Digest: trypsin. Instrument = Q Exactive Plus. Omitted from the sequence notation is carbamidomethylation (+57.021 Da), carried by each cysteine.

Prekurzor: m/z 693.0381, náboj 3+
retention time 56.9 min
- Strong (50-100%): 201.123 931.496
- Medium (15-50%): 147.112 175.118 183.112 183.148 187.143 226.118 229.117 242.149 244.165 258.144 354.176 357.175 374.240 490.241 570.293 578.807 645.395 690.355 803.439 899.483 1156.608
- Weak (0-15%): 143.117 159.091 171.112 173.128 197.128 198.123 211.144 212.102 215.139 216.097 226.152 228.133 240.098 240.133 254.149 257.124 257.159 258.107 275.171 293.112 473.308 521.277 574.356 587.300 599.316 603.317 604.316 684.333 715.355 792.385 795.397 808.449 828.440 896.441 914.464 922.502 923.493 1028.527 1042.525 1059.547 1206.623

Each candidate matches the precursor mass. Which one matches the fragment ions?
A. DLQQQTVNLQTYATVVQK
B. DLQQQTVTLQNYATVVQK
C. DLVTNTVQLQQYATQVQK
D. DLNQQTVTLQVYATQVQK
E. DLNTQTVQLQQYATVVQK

B, which is DLQQQTVTLQNYATVVQK.

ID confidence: near certain, 99%
Peaks accounted for:
- 201.123: a2
- 229.117: b2
- 645.395: y6
- 147.112: y1
- 258.144: y2-NH3
- 374.240: y3
- 357.175: b3
- 922.502: y8
- 275.171: y2
- 574.356: y5
- 914.464: b8
- 808.449: y7
- 896.441: b8-H2O
- 473.308: y4
- 795.397: b7-H2O
- 257.159: y2-H2O